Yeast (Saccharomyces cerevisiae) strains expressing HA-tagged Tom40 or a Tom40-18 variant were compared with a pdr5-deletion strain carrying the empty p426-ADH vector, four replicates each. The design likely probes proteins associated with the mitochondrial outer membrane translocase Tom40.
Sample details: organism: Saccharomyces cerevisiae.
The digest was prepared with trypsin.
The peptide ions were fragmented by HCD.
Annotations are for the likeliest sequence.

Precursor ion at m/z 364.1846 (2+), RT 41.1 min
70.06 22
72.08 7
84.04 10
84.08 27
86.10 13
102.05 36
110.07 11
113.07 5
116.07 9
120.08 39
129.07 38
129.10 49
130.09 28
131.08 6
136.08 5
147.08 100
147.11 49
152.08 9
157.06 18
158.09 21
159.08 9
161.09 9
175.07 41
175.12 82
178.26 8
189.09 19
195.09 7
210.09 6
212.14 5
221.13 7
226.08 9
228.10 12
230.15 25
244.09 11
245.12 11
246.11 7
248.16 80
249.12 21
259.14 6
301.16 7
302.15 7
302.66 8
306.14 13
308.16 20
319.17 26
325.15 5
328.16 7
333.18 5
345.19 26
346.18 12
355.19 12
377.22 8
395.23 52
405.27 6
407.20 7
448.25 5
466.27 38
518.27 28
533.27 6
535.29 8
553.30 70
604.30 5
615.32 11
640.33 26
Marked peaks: a2 147.08 | y2 248.16 | y5 553.30 | y3 395.23 | y1-H2O 129.10 | y1 147.11 | b2 175.07 | F immonium 120.08 | y4 466.27 | y1-NH3 130.09 | K-NH3 immonium 84.08 | y6 640.33 | y2-H2O 230.15 | int FT 249.12 | b2-H2O 157.06 | int SAF 306.14 | int SSA-H2O 228.10 | b3-H2O 244.09 | int SA 159.08 | y3-H2O 377.22 | y5-H2O 535.29 | int FT-CO 221.13 | int SSA 246.11 | int SA-CO 131.08 | y4-H2O 448.25
Leading candidate: SSSAFTK (0.99)
Formula: C31H50N8O12 | Theoretical neutral mass: 726.3548 Da | Precursor mass error: -0.2 ppm | Backbone bonds with an ion: 6 of 6 | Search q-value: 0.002 | Observed mass: 726.355 Da | Order taken from the database: none